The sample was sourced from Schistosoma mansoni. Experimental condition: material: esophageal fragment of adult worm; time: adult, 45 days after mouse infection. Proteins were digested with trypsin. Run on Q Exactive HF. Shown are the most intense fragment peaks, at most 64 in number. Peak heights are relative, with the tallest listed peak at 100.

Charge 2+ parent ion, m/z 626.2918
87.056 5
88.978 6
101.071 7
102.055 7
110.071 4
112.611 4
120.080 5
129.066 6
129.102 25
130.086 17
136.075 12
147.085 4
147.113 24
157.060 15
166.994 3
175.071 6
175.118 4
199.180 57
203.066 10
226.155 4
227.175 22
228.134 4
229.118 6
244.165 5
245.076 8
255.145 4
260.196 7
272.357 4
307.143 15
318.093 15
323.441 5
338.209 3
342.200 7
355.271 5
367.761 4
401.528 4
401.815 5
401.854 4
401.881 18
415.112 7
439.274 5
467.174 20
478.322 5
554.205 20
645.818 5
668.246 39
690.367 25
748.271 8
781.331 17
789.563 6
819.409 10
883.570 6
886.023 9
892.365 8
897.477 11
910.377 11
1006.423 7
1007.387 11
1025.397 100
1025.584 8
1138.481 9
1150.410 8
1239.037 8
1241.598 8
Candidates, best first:
1) ILDEINSC(+57.02)C(+57.02)K (fairly high, 90%)
Calculated mass: 1250.5635 Da
Bonds covered: 9 of 9
Neutral mass: 1250.569 Da
Peak annotations: y8+ 1025.397, a2+ 199.180, y5+ 668.246, y1-H2O+ 129.102, y1+ 147.113, b2+ 227.175, y4+ 554.205, y3+ 467.174, y6+ 781.331, y1-NH3+ 130.086, y2+ 307.143, y8-H2O+ 1007.387, y7+ 910.377, y9+ 1138.481, y7-H2O+ 892.365, int DE 245.076, Imm-E 102.055, b3+ 342.200, int LD 229.118, Imm-N 87.056, int IN 228.134